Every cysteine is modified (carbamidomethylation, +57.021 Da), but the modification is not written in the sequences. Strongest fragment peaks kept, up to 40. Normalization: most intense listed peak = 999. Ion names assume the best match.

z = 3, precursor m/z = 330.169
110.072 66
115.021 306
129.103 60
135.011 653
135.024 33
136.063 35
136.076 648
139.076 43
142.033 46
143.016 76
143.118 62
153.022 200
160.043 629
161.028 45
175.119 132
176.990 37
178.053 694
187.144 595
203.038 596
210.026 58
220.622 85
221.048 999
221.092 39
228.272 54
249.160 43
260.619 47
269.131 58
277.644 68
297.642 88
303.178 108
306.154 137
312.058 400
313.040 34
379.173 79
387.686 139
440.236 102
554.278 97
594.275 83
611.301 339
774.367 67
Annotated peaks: 175.12 [y1 +R], 303.18 [y2 +Q], 440.24 [y3 +H], 220.62 [y3++], 554.28 [y4 +N], 277.64 [y4++], 611.30 [y5 +G], 306.15 [y5++], 774.37 [y6 +Y], 387.69 [y6++], 269.13 [y4-NH3++], 594.28 [y5-NH3], 297.64 [y5-NH3++], 379.17 [y6-NH3++], 187.14 [a2], 110.07 [Imm-H], 136.08 [Imm-Y]
Top candidate: TLYGNHQR (0.90)
Modified residues: none; Elemental formula: C42H65N15O13; Theoretical neutral mass: 987.4886 Da; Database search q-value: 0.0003; Observed mass: 987.485 Da; Order not shown by the fragments: T1-L2

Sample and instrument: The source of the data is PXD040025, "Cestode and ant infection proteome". The sample was prepared from Temnothorax nylanderi. The study asks how the cestode Anomotaenia brevis changes its ant intermediate host Temnothorax nylanderi, which lives longer and changes behaviour and colour when infected. Haemolymph proteomes of infected ants and uninfected ants were compared to find parasite-secreted proteins and shifts in host proteins. Proteins were digested with trypsin. The spectra come from Q Exactive HF, and fragmentation was by HCD.